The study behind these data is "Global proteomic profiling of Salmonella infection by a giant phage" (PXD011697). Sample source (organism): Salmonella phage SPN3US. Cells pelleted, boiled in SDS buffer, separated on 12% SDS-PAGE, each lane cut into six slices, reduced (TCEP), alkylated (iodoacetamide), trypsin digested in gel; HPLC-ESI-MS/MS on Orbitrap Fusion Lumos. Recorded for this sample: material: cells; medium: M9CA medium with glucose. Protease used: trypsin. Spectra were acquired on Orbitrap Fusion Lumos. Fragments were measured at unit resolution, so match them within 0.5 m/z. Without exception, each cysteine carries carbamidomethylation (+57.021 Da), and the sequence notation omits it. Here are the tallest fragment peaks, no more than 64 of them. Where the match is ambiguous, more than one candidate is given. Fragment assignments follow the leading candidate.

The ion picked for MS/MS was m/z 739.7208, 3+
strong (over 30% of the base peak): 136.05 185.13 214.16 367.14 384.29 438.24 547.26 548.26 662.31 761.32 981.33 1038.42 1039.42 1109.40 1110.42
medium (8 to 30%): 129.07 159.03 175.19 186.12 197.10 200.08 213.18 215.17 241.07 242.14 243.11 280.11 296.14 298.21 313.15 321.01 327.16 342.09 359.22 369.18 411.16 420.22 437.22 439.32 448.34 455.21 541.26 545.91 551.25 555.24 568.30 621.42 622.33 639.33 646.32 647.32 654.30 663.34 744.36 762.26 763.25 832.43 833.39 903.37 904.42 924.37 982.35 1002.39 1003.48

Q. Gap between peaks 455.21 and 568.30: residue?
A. Gap 113.09: leucine or isoleucine (L/I), residue mass 113.08.

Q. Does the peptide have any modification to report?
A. No reportable modification.

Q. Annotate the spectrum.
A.
- imm(Y), 136.05
- y1, 175.19
- a2, 214.16
- b2, 242.14
- b3-17, 296.14
- b3, 313.15
- y3, 359.22
- b4-17, 367.14
- b4 or b8(2+), 384.29
- b5-18, 437.22
- b5, 455.21
- b12-18(2+), 545.91
- y5, 547.26
- y5 13C, 548.26
- b6-17, 551.25
- y11(2+) or b12(2+), 555.24
- b6, 568.30
- b7-18, 621.42
- b7-17, 622.33
- b7, 639.33
- y6, 662.31
- y6 13C, 663.34
- y7-17, 744.36
- y7, 761.32
- y8, 924.37
- y9, 981.33
- y9 13C, 982.35
- y10, 1038.42
- y10 13C, 1039.42
- y11, 1109.40
- y11 13C, 1110.42

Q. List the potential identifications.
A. QIAAALAQAGNVAGGYVDGMLAR [very strong, 99%]

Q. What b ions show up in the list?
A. b2, b3, b5, b6 and b7.

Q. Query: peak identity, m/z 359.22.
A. For m/z 359.22, the assignment is y3: the last 3 residues (LAR), charge 1+.

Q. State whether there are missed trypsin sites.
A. No, none.